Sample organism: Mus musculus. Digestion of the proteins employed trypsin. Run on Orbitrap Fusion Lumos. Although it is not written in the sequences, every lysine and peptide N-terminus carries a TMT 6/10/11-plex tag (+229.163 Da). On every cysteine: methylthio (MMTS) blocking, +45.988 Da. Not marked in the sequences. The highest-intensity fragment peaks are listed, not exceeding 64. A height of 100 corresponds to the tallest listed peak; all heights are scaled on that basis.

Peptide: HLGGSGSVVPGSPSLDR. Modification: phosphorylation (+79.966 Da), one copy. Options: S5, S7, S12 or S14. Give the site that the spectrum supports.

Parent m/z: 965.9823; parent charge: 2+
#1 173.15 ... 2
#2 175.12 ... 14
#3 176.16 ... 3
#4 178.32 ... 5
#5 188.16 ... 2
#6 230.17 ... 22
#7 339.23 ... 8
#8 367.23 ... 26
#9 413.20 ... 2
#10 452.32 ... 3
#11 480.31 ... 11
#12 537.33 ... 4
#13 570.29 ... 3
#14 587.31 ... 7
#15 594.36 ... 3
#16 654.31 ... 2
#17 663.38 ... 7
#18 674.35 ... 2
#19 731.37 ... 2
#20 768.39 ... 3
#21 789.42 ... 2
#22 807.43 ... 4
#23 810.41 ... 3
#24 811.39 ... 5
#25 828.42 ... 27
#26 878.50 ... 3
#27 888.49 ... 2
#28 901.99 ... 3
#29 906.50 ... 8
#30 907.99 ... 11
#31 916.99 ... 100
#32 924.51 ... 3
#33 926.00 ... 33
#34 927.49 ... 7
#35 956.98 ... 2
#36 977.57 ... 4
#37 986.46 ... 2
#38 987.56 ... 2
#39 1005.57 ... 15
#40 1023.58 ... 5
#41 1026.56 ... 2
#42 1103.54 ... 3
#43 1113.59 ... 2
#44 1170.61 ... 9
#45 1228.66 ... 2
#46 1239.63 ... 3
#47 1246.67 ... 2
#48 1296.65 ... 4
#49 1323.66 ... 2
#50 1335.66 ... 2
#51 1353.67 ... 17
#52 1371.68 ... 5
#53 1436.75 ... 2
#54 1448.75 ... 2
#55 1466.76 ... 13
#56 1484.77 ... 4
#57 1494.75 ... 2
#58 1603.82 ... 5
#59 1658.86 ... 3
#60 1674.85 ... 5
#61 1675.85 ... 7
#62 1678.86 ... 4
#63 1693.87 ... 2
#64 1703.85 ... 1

Site = S5; peptide = HLGGS[+79.9663]GSVVPGSPSLDR. When tested against y11 at 1113.59 and y12 at 1170.61, the placement at S5 holds and the placement at S7 does not. Modification at S5 explains y8 at 828.42, y9 at 927.49 and y12 at 1170.61; modification at S12 does not. When tested against y8 at 828.42, y9 at 927.49 and y12 at 1170.61, the placement at S5 holds and the placement at S14 does not.

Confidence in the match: near certain, 99%
Annotated peaks: y1 175.12 | y5 587.31 | y6 674.35 | y7 731.37 | y8 828.42 | y9 927.49 | y10 1026.56 | y11 1113.59 | y12 1170.61 | b1 367.23 | b2 480.31 | b3 537.33 | b4 594.36 | b9 1103.54 | y5-NH3 570.29 | y8-H2O 810.41 | y8-NH3 811.39 | y14-H3PO4 1296.65 | y15-H3PO4 1353.67 | y16-H3PO4 1466.76 | b5-H3PO4 663.38 | b7-H3PO4 807.43 | b8-H3PO4 906.50 | b8-H2O 986.46 | b9-H3PO4 1005.57 | b12-H3PO4 1246.67 | b16-H3PO4 1658.86 | a1 339.23 | a2 452.32 | precursor-H3PO4++ 916.99 | precursor-H2O++ 956.98 | internal PSLD 413.20 | intact tag 230.17